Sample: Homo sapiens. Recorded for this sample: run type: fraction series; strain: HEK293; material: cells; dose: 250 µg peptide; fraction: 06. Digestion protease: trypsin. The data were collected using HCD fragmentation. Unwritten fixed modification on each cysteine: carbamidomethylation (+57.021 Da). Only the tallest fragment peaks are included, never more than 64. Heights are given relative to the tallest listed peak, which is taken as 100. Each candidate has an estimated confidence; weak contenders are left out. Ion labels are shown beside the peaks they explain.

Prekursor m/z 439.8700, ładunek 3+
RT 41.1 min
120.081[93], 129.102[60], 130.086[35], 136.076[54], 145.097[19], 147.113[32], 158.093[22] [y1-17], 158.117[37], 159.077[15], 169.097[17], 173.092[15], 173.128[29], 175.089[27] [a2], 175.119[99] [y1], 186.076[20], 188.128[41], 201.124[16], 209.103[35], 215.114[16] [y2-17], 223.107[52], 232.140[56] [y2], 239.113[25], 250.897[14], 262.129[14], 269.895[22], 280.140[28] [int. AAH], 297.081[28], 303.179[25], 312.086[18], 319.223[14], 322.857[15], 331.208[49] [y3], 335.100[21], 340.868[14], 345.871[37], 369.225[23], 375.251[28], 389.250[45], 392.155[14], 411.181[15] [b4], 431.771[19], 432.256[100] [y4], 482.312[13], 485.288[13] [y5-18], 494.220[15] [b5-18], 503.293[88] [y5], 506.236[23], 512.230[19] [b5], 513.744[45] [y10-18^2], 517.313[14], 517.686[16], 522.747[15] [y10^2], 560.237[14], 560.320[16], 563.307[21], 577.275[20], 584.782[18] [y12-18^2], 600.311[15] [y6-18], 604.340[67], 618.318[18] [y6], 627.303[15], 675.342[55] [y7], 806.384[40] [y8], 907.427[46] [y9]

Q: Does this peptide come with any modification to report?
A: Yes, this peptide has deamidation on N8.

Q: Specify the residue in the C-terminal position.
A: R, that is, arginine.

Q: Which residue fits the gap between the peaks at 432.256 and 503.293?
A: The gap equals 71.037 and corresponds to alanine (A), which has a residue mass of 71.037.

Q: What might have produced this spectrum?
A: MAAHTMGN[Deamidated]ATVGR, probability 99%

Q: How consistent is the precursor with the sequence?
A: By calculation the m/z is 439.8728, which means an error of -6.3 ppm.

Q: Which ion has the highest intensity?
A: The peak at m/z 432.256 comes from y4, that is, the last 4 residues (TVGR), charge 1+.

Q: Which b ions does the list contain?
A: b4 and b5.